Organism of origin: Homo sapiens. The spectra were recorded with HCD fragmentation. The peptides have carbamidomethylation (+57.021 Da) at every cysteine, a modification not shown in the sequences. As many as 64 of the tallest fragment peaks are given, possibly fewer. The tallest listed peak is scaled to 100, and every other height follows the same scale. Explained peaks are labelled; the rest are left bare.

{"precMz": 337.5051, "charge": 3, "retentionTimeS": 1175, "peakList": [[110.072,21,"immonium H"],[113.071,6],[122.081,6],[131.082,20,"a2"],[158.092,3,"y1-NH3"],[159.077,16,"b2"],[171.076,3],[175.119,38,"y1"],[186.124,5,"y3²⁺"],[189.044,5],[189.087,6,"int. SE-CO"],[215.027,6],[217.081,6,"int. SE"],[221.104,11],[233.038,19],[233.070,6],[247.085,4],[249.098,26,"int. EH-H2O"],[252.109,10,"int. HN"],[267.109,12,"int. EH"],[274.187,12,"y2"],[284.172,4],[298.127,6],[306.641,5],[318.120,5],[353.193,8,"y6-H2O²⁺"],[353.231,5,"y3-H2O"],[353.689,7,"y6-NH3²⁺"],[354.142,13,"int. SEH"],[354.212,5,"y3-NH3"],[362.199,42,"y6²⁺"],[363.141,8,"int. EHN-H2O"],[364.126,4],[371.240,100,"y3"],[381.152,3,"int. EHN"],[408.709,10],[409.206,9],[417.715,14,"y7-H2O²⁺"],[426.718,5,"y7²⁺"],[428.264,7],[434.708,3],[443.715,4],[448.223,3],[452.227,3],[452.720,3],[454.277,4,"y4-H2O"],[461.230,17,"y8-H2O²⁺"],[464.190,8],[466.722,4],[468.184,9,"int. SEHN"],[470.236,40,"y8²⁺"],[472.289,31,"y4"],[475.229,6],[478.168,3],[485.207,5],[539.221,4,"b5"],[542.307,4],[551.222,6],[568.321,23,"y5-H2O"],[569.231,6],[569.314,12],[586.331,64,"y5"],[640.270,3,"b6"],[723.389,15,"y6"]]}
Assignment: ASEHNTPVR
Assignment confidence: 99%
Chemical formula: C41H67N15O15
Bond coverage: 8 of 8
Species: Homo sapiens
Order not fixed by the main ion series: none